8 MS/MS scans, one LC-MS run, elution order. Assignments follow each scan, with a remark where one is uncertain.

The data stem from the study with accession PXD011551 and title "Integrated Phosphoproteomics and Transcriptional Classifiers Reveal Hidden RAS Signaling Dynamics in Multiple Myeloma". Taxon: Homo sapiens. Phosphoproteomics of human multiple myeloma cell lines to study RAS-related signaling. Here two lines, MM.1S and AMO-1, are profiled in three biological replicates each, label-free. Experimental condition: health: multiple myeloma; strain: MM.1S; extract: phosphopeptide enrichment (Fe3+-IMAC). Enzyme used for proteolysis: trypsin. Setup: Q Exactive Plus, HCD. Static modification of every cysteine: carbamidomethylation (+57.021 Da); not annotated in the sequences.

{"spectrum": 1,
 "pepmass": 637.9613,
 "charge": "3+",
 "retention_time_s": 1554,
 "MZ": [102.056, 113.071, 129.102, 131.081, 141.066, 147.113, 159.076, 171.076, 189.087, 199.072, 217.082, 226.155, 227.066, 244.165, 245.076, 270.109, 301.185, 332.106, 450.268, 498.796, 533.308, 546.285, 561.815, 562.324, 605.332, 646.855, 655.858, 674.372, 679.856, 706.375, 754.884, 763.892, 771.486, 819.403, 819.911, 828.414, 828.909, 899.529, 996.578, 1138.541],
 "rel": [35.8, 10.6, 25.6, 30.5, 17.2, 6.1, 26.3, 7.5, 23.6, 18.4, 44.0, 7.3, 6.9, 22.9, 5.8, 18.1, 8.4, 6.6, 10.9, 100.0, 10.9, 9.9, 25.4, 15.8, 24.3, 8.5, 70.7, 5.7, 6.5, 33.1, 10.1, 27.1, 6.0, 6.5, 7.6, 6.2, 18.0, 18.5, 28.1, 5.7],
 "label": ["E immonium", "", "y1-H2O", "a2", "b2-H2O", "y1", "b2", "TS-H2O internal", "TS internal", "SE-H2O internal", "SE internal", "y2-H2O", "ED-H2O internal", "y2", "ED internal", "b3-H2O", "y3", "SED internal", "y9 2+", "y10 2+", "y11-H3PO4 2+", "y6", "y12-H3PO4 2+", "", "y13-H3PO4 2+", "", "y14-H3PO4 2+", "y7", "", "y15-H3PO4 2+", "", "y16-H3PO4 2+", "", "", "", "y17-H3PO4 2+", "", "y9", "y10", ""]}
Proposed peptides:
#1 ASEDTTSGS[+79.9663]PPKKSSAGPK	98%
PTMs: phosphorylation on S9
Molecular formula: C75H127N22O34P
Intensity explained: 88%

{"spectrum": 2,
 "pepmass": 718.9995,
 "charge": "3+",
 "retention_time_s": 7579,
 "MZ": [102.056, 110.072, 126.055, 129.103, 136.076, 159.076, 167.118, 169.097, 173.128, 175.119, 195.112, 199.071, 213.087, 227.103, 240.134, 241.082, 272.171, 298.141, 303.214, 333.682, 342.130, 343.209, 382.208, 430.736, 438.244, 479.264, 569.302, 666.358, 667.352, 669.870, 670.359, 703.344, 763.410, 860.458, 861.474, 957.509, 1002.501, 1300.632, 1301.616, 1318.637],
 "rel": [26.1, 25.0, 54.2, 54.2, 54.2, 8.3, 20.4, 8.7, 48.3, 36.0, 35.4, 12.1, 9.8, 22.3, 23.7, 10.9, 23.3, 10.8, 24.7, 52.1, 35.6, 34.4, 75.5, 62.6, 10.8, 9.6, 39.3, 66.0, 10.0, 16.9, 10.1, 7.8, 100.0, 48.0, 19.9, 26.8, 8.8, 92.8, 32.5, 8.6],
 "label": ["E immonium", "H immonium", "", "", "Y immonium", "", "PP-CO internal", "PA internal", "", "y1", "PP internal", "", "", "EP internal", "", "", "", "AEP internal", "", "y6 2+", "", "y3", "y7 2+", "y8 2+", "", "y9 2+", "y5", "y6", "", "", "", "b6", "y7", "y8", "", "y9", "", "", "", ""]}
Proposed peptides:
#1 YSTLHTQS[+79.9663]AEPPPPPEPAR	55%
#2 YS[+79.9663]TLHTQSAEPPPPPEPAR	20%
#3 YST[+79.9663]LHTQSAEPPPPPEPAR	10%
#4 YSTLHT[+79.9663]QSAEPPPPPEPAR	5%
Too few site-determining ions to place the modification firmly.

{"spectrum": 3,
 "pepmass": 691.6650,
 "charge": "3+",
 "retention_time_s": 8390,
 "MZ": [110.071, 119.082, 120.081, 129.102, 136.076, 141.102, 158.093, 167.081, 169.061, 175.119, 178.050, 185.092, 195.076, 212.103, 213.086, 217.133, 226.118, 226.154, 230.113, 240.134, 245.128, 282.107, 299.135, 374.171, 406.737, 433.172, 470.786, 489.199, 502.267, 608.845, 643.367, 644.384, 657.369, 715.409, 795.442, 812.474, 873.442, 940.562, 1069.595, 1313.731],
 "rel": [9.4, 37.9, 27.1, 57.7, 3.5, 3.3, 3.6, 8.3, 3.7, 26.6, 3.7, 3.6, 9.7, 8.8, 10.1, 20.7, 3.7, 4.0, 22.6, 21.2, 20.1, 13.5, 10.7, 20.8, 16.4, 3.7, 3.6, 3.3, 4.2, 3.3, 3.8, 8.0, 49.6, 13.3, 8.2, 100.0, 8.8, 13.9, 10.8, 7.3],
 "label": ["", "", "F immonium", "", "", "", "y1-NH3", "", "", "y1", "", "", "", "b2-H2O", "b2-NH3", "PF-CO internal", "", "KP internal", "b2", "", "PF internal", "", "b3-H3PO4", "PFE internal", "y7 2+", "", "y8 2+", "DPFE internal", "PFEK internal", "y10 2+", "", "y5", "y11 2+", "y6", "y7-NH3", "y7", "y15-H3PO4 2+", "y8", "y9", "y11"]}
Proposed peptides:
#1 TQS[+79.9663]TFDPFEKPANQVKR	90%
#2 TQST[+79.9663]FDPFEKPANQVKR	10%
Too few site-determining ions to place the modification firmly.
PTMs: phosphorylation on S3
Molecular formula: C88H138N25O31P
Intensity explained: 70%

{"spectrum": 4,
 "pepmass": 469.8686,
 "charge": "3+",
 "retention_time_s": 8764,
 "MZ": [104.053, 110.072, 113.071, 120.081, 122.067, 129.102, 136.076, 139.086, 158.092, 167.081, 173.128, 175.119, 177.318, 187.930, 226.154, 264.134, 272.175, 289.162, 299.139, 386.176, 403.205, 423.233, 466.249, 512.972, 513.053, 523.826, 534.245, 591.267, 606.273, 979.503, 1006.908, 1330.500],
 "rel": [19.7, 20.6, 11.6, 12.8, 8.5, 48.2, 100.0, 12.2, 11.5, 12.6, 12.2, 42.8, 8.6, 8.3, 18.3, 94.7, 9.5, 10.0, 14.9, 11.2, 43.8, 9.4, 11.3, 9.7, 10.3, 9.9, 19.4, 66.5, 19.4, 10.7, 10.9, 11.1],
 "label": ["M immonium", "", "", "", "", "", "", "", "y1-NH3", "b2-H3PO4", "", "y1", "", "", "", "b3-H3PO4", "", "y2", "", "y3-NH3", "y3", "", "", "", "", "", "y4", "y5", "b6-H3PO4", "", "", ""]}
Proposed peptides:
#1 S[+79.9663]PPPMNLGMNNR	99%
PTMs: phosphorylation on S1
Molecular formula: C54H91N18O20PS2
Intensity explained: 49%

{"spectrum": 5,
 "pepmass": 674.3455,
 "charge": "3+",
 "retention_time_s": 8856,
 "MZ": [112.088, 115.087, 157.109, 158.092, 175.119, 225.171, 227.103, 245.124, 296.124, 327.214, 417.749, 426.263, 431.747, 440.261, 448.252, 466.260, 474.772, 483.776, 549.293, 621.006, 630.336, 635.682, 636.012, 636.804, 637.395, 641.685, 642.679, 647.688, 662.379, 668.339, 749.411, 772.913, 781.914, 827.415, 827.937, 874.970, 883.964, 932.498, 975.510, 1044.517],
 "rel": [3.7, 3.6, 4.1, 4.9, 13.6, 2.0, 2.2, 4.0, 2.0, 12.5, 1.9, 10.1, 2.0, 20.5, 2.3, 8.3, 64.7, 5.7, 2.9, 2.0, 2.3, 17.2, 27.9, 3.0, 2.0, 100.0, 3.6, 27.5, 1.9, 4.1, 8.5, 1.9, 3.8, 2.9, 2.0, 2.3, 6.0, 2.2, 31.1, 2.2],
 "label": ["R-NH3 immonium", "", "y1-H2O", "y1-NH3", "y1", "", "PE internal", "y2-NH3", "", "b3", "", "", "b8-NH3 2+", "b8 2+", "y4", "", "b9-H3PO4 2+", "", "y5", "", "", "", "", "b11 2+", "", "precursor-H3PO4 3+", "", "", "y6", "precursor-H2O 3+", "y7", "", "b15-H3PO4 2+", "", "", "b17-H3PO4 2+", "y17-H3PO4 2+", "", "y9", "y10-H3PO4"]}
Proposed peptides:
#1 RLGGLRPES[+79.9663]PESLTSVSR	99%
PTMs: phosphorylation on S9
Molecular formula: C81H142N27O31P
Intensity explained: 71%

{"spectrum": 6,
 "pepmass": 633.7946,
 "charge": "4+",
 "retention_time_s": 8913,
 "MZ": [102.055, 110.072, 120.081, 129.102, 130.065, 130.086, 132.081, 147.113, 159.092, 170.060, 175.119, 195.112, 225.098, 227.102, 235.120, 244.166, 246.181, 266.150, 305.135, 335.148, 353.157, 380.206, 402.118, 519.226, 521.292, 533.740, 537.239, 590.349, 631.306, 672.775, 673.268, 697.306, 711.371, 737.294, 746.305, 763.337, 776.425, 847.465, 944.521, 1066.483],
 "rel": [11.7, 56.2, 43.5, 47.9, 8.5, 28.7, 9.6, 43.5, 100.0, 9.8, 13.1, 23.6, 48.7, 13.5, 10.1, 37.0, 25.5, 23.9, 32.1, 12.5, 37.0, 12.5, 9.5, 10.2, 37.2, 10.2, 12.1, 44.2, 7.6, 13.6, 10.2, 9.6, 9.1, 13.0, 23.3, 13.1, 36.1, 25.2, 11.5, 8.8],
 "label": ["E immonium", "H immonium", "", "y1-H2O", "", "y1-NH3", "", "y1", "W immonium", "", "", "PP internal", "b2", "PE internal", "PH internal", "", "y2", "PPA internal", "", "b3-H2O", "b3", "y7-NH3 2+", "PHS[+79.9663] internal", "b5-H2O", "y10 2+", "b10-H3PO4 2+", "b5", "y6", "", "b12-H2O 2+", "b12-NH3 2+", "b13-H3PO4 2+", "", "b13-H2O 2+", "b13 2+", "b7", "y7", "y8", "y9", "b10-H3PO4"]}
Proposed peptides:
#1 HSQPSPEPHS[+79.9663]PTEPPAWGSSIVK	95%
PTMs: phosphorylation on S10
Molecular formula: C109H163N30O38P
Intensity explained: 82%

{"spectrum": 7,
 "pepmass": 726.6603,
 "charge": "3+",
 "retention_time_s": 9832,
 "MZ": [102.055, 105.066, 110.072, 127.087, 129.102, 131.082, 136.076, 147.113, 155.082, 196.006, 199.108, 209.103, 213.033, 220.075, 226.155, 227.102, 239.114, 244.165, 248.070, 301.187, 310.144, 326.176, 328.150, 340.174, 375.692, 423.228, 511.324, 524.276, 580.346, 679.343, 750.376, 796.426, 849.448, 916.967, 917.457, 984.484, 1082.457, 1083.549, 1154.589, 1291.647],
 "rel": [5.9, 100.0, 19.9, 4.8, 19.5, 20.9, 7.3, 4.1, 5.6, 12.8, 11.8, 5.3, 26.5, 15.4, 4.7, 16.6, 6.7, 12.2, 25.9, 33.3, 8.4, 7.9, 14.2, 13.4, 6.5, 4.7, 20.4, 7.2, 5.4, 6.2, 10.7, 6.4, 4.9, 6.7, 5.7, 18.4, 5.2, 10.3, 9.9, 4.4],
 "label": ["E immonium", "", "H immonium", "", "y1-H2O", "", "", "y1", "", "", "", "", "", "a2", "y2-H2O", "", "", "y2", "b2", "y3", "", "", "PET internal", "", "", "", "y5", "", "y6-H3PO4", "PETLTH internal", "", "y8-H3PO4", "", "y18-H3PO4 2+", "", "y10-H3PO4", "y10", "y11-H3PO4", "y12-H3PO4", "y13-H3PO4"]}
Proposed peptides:
#1 SCPETLTHAVGMSES[+79.9663]PIGPK	90%
#2 SCPETLTHAVGMS[+79.9663]ESPIGPK	5%
Too few site-determining ions to place the modification firmly.
PTMs: phosphorylation on S15
Molecular formula: C88H145N24O34PS2
Intensity explained: 46%

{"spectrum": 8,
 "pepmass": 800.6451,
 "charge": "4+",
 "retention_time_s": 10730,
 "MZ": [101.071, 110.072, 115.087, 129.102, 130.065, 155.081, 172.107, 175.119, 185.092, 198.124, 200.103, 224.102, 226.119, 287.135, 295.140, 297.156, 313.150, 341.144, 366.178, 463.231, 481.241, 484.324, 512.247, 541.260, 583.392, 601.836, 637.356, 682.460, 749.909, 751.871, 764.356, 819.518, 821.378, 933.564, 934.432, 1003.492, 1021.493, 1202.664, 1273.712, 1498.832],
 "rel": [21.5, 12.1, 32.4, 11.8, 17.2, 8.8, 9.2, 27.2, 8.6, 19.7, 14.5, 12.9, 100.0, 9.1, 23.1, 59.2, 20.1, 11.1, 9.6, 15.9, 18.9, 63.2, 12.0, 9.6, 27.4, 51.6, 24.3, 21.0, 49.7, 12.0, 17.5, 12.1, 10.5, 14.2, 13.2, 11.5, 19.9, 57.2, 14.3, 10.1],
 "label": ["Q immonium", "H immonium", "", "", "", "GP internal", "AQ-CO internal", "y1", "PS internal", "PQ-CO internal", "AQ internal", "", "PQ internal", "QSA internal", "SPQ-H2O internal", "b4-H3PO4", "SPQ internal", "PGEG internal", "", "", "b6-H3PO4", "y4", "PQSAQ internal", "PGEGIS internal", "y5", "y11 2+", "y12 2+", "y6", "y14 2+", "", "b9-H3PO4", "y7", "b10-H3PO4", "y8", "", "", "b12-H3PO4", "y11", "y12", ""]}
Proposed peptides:
#1 VAS[+79.9663]GPSPGEGISPQSAQAPQAPGDNHVVPVLR	50%
#2 VASGPS[+79.9663]PGEGISPQSAQAPQAPGDNHVVPVLR	25%
#3 VASGPSPGEGIS[+79.9663]PQSAQAPQAPGDNHVVPVLR	10%
Too few site-determining ions to place the modification firmly.